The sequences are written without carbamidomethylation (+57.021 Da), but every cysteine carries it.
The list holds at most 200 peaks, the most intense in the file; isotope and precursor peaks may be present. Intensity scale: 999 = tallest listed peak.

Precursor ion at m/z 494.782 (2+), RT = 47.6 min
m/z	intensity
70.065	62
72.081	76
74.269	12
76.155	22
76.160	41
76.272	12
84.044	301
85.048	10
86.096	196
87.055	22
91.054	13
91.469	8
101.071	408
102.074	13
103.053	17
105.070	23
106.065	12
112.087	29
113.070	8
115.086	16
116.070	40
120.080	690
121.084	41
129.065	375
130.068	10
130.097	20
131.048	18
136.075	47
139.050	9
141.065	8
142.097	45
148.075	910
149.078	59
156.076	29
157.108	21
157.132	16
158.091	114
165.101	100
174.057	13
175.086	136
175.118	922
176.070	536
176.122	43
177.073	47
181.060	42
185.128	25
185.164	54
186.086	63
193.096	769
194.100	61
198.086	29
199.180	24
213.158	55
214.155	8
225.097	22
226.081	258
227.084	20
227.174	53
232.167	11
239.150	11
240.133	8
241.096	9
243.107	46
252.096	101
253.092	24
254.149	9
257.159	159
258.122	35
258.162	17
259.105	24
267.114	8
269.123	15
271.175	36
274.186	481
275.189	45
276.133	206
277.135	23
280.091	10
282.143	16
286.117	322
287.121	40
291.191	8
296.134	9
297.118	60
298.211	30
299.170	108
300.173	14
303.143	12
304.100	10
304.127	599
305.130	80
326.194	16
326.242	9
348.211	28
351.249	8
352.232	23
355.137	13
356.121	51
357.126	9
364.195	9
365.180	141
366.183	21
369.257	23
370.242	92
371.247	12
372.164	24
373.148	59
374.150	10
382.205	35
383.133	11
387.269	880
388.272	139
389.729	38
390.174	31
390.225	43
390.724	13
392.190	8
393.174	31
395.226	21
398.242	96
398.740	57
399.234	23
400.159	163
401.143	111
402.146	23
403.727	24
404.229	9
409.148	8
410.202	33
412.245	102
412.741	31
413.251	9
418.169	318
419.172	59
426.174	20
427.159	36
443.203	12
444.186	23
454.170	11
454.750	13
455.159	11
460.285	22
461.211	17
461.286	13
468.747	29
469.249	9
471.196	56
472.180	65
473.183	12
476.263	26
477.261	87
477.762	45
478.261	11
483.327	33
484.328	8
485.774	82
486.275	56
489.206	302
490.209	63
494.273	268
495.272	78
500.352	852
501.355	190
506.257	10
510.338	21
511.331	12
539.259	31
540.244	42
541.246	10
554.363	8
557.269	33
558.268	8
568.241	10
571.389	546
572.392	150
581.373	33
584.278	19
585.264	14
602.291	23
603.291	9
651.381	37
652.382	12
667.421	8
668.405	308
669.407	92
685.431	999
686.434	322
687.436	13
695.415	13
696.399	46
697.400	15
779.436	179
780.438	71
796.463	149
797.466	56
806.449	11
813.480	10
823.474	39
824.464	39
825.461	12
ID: (fo)-FQNALLVR
ID confidence: 45%
Lower-ranked matches: (fo)-FQNALIVR [45%]
I/L variants: identical fragment masses.
Assignments (best match): {"72.081": "immonium V", "84.044": "immonium Q-NH3", "85.048": "immonium Q-NH3 iso1", "86.096": "immonium L/I", "87.055": "immonium N", "101.071": "immonium Q", "102.074": "immonium Q iso1", "112.087": "immonium R-NH3", "120.080": "immonium F", "121.084": "immonium F iso1", "148.075": "a1", "149.078": "a1 iso1", "157.108": "y1-H2O", "157.132": "int AL-CO", "158.091": "y1-NH3", "175.118": "y1", "176.070": "b1", "176.122": "y1 iso1", "177.073": "b1 iso1", "185.128": "int AL", "185.164": "int LV-CO", "186.086": "int NA", "199.180": "int LL-CO", "213.158": "int LV", "227.174": "int LL", "243.107": "int QN", "257.159": "y2-NH3", "258.162": "y2-NH3 iso1", "274.186": "y2", "275.189": "y2 iso1", "276.133": "a2", "277.135": "a2 iso1", "286.117": "b2-H2O", "287.121": "b2-H2O iso1", "298.211": "int ALL", "299.170": "int NAL", "300.173": "int NAL iso1", "304.127": "b2", "305.130": "b2 iso1", "326.242": "int LLV", "369.257": "y3-H2O", "370.242": "y3-NH3", "371.247": "y3-NH3 iso1", "387.269": "y3", "388.272": "y3 iso1", "390.174": "a3", "400.159": "b3-H2O", "401.143": "b3-NH3", "402.146": "b3-NH3 iso1", "418.169": "b3", "419.172": "b3 iso1", "461.211": "a4", "471.196": "b4-H2O", "472.180": "b4-NH3", "473.183": "b4-NH3 iso1", "483.327": "y4-NH3", "484.328": "y4-NH3 iso1", "485.774": "p-H2O(2+)", "486.275": "p-H2O(2+) iso1", "489.206": "b4", "490.209": "b4 iso1", "500.352": "y4", "501.355": "y4 iso1", "554.363": "y5-NH3", "571.389": "y5", "572.392": "y5 iso1", "584.278": "b5-H2O", "585.264": "b5-NH3", "602.291": "b5", "603.291": "b5 iso1", "668.405": "y6-NH3", "669.407": "y6-NH3 iso1", "685.431": "y6", "686.434": "y6 iso1", "687.436": "y6 iso2", "796.463": "y7-NH3", "797.466": "y7-NH3 iso1"}

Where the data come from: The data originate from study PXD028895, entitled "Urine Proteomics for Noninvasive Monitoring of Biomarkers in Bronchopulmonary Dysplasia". The sample was obtained from Homo sapiens. Sample conditions: material: urine; time: within 72 hours of birth; extract: MStern Blotting tryptic digest. The protein sample was treated with trypsin for digestion. Data were collected with HCD fragmentation on Q Exactive.